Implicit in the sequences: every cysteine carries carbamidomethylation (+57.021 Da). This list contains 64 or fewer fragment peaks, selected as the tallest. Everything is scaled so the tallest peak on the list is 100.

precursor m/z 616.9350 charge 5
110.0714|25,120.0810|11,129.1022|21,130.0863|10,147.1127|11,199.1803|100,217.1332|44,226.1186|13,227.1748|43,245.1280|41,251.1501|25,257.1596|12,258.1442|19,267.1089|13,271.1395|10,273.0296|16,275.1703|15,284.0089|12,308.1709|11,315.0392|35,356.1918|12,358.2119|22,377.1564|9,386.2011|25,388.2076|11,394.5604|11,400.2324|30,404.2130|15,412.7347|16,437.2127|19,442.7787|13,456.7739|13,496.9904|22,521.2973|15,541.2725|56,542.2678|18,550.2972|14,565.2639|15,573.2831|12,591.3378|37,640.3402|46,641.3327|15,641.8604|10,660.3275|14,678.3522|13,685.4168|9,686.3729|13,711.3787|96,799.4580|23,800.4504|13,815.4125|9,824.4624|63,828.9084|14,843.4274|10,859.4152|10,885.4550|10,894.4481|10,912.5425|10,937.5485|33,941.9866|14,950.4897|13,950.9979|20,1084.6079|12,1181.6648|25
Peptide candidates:
* LLLHHANIESANKDELTPFLLAVHEQK [99%]
PTMs: none | Molecular formula: C139H222N38O41 | Calculated mass: 3079.6455 Da | Explained intensity: 78% | Cleavages seen: 17 of 26 | Protein: Putative ankyrin repeat domain-containing protein 26-like protein (ANKRD26P1, Q6NSI1) | Residues: 168-194 | Protein's organism: Homo sapiens | Residues whose order the peaks leave open: L3-A6, S10-E15
Fragment assignments:
147.1127	y1
275.1703	y2
404.2130	y3
541.2725	y4
271.1395	y4 2+
640.3402	y5
711.3787	y6
356.1918	y6 2+
824.4624	y7
412.7347	y7 2+
937.5485	y8
1084.6079	y9
1181.6648	y10
591.3378	y10 2+
394.5604	y10 3+
641.8604	y11 2+
227.1748	b2
685.4168	b6
799.4580	b7
400.2324	b7 2+
912.5425	b8
456.7739	b8 2+
521.2973	b9 2+
843.4274	b15 2+
950.4897	b17 2+
129.1022	y1-H2O
130.0863	y1-NH3
257.1596	y2-H2O
258.1442	y2-NH3
386.2011	y3-H2O
941.9866	b17-NH3 2+
199.1803	a2
217.1332	PF-CO internal
245.1280	PF internal
251.1501	LH internal
267.1089	HE internal
308.1709	AVH internal
358.2119	PFL internal
388.2076	LHH internal
437.2127	AVHE internal
110.0714	Imm-H
120.0810	Imm-F
950.9979	b17 2+ M+1

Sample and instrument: The sample under study is from Homo sapiens. For digestion, trypsin was used. Fragmentation: HCD.